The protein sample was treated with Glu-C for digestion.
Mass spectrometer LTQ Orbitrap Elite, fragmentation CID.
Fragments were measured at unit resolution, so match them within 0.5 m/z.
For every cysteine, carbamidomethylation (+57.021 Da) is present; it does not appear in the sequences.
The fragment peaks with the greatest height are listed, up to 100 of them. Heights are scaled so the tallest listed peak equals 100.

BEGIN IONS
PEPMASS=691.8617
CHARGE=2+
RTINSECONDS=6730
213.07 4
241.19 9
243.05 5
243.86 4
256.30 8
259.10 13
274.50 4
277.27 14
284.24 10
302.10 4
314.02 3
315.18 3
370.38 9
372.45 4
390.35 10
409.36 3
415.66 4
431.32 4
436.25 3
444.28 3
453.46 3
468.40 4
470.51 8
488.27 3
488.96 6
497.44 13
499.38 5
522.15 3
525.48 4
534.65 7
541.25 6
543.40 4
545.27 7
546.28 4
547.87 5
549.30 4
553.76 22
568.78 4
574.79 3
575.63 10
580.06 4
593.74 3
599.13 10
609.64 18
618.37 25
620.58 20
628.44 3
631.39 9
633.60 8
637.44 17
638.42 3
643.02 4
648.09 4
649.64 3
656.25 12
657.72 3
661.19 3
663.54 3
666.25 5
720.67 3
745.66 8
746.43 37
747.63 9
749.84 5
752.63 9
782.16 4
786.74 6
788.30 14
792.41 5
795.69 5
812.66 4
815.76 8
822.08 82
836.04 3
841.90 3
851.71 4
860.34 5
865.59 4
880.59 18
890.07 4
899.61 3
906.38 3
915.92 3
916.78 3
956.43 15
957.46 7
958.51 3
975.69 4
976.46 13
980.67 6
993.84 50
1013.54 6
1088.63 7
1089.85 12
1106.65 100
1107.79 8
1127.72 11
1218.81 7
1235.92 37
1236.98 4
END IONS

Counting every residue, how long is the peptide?
Its length is 13 residues.

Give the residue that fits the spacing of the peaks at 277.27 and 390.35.
gap=113.08; residue=leucine or isoleucine (L/I); residue mass=113.08

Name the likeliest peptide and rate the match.
IAANGPIDQLLEE
Confidence: firm

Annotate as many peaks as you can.
256.30 -> b3 | 259.10 -> y2-H2O | 277.27 -> y2 | 370.38 -> b4 | 390.35 -> y3 | 409.36 -> b5-H2O | 620.58 -> b7-NH3 | 631.39 -> y5 | 637.44 -> b7 | 638.42 -> b7 13C | 746.43 -> y6 | 747.63 -> y6 13C | 752.63 -> b8 | 880.59 -> b9 | 956.43 -> y8 | 957.46 -> y8 13C | 975.69 -> b10-H2O | 993.84 -> b10 | 1089.85 -> b11-NH3 | 1106.65 -> b11 | 1107.79 -> b11 13C | 1127.72 -> y10 | 1218.81 -> b12-NH3 | 1235.92 -> b12 | 1236.98 -> b12 13C

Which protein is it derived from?
GDT1-like protein C17G8.08c (SPAC17G8.08c, Q10320), residues 153 to 165.

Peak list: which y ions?
y2, y3, y5, y6, y8 and y10.